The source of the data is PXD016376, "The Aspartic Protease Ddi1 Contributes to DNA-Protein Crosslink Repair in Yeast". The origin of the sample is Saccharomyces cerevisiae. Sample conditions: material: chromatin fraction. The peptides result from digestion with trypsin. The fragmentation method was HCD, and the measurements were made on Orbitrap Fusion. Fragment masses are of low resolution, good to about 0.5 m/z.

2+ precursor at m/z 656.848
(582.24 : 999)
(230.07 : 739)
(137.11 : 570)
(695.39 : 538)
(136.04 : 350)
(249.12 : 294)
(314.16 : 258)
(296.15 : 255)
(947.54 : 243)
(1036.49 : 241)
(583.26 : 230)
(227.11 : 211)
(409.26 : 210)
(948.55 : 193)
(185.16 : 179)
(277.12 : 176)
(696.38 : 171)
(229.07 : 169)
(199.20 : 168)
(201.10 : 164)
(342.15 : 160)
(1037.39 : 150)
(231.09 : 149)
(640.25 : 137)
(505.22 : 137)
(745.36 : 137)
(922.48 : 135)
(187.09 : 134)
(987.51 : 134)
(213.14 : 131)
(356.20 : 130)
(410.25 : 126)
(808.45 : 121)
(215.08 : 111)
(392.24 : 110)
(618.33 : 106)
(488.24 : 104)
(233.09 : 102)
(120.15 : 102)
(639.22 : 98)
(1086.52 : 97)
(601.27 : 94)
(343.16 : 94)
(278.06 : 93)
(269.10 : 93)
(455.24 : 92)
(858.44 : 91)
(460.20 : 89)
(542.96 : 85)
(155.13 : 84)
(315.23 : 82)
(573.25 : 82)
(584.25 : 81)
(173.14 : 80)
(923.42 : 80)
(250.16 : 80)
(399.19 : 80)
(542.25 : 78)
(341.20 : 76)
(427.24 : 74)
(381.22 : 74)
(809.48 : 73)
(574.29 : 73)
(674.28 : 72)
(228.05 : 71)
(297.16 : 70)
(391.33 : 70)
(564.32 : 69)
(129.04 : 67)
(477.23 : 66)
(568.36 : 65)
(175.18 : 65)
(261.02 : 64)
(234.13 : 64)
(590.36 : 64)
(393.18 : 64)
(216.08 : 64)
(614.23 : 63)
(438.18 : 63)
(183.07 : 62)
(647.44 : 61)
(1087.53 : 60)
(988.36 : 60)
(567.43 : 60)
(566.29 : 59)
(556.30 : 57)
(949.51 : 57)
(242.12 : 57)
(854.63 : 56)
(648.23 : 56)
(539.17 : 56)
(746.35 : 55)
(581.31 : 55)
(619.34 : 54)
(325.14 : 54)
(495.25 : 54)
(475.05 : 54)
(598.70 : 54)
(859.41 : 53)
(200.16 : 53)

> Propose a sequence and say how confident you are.
#1 IYNNLLPEGNR[Label:13C(6)15N(4)]: 99%

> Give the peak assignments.
136.04: imm Y
185.16: y1
249.12: a2
277.12: b2
356.20: y3
477.23: a4
488.24: b4-NH3
505.22: b4
564.32: y5-H2O
582.24: y5
583.26: y5 13C
601.27: b5-NH3
618.33: b5
619.34: b5 13C
695.39: y6
696.38: y6 13C
808.45: y7
809.48: y7 13C
922.48: y8
923.42: y8 13C
1036.49: y9
1037.39: y9 13C

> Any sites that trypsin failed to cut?
It has none.